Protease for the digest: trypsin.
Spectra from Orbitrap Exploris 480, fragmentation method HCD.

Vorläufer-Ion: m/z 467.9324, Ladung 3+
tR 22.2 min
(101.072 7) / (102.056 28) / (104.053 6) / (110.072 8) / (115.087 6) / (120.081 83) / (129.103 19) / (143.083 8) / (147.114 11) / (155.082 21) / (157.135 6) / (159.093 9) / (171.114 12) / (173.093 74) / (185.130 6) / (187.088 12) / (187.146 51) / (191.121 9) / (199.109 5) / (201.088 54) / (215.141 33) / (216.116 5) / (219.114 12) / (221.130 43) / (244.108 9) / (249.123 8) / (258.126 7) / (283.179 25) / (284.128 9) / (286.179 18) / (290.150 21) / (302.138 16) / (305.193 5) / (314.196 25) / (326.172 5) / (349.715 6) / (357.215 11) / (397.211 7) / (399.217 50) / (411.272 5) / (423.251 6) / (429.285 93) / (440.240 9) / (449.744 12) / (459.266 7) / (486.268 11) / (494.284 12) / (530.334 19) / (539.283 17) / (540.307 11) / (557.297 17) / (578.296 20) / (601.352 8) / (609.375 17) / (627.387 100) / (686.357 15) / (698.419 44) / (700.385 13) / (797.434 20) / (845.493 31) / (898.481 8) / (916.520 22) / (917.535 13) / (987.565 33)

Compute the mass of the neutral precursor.
Subtract 1.00728 from the m/z and multiply the result by 3: 1400.775 Da.

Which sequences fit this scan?
AETLAAFAPTPGKK
Reliability: 99%

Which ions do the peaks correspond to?
102.056,Imm-E
115.087,internal AA-CO
120.081,Imm-F
129.103,y1-H2O
143.083,internal AA
147.114,y1
155.082,internal PG
157.135,internal LA-CO
171.114,internal PT-CO
173.093,a2
185.130,internal LA
191.121,internal AF-CO
199.109,internal PT
201.088,b2
215.141,y4++
219.114,internal AF
283.179,internal PGK
284.128,b3-H2O
286.179,internal TLA
290.150,internal AAF
302.138,b3
305.193,y6-H2O++
314.196,y6++
349.715,y7++
357.215,internal TLAA
397.211,b4-H2O
411.272,y4-H2O
423.251,y8++
429.285,y4
494.284,y10++
530.334,y5
539.283,b6-H2O
557.297,b6
601.352,y12++
609.375,y6-H2O
627.387,y6
686.357,b7-H2O
698.419,y7
845.493,y8
916.520,y9
987.565,y10

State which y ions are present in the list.
y1, y4, y5, y6, y7, y8, y9, y10 and y12.

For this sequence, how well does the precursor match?
m/z (calc) = 467.9294; error = +6.4 ppm.

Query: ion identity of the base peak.
For m/z 627.387, the assignment is y6: the last 6 residues (PTPGKK), charge 1+.

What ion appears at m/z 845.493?
That's y8 at m/z 845.493, in other words the last 8 residues (FAPTPGKK), charge 1+.